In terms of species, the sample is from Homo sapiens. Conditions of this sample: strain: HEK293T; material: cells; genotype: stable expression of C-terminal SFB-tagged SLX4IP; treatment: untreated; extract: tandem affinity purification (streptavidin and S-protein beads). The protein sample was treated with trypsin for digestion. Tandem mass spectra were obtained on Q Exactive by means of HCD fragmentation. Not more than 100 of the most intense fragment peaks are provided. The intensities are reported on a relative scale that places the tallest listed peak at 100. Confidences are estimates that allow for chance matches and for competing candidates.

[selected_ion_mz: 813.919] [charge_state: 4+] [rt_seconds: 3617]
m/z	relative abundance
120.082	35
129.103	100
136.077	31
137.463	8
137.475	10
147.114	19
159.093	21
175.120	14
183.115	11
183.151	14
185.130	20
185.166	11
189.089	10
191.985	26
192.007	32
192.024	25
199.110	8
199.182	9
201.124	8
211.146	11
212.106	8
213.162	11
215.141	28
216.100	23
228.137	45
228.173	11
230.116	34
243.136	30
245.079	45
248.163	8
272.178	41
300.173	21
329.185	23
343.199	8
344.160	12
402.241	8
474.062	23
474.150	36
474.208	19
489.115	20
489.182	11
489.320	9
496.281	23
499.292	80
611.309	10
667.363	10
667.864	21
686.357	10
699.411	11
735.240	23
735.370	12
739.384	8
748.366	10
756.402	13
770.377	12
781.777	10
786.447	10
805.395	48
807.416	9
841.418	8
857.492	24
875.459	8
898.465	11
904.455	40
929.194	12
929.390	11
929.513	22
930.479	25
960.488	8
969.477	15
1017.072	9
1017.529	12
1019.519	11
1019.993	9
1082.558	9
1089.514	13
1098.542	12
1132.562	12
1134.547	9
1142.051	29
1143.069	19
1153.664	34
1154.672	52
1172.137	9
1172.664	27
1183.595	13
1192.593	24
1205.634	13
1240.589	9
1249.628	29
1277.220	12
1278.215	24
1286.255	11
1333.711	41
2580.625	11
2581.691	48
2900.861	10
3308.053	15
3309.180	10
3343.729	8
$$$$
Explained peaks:
120.082  F immonium
129.103  y1-H2O
147.114  y1
159.093  W immonium
228.137  b2
248.163  y2
329.185  b3
344.160  int NTQ
496.281  y4
611.309  y5
667.363  y12++
739.384  b6-NH3
748.366  y6
756.402  b6
805.395  y7
904.455  y8
1017.529  y9
1019.519  y18++
1098.542  y20++
1142.051  y21++
1183.595  y22-H2O++
1192.593  y22++
1205.634  y11
1240.589  y23-NH3++
1333.711  y12
Possible peptides:
1. INTQWLLTSGTTEANAW[Dioxidation]KSTLVGHDTFTK: likely, 80%
2. anything else: long shot, 20%
Precursor neutral mass: 3251.647 Da